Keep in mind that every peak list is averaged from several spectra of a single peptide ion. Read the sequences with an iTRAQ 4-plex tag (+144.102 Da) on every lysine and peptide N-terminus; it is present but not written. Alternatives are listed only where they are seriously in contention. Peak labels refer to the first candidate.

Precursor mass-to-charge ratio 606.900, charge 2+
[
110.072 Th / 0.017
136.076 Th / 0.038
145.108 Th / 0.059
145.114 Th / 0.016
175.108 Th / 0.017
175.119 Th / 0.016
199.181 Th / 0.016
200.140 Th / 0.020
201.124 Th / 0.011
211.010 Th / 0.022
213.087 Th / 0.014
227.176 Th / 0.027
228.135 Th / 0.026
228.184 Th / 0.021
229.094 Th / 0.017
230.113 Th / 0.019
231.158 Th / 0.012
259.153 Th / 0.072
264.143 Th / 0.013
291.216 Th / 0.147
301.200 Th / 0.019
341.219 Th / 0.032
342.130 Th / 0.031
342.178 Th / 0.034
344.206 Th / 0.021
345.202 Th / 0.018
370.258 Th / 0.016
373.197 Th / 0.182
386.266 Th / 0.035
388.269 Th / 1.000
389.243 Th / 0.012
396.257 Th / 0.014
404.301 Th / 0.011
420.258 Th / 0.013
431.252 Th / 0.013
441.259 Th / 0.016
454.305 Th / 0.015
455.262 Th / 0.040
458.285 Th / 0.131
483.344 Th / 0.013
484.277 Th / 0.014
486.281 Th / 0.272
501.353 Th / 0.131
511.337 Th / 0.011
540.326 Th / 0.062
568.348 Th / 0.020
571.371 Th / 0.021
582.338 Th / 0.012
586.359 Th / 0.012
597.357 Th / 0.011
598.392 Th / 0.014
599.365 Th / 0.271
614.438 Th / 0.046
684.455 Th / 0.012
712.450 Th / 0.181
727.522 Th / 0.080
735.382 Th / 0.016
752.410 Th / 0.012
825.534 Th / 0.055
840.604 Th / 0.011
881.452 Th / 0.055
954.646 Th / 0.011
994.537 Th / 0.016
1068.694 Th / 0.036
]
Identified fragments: y1 +K at 291.216, y2 +P at 388.269, y3 +I at 501.353, y4 +I at 614.438, y5 +L at 727.522, y6 +I at 840.604, y7 +N at 954.646, b1 +N at 259.153, b2 +N at 373.197, b3 +I at 486.281, b4 +L at 599.365, b5 +I at 712.450, b6 +I at 825.534, y2-H2O at 370.258, y3-H2O at 483.344, b4-NH3 at 582.338, a1 at 231.158, a2 at 345.202, a3 at 458.285, a4 at 571.371, a5 at 684.455, prec-NH3 2+ at 598.392, int(IL-CO) at 199.181, int(NI-CO) at 200.140, int(IL) at 227.176, int(NI) at 228.135, int(NIL) at 341.219, int(NILI) at 454.305, intact tag at 145.108
Proposed peptide: NNILIIPK
Reliability: 99%
PTMs: only the fixed ones | Formula: C51[13C]6H101N13[15N]2O13 | Explained intensity: 80%

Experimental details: organism=Plasmodium falciparum. Tandem mass spectra were obtained by HCD.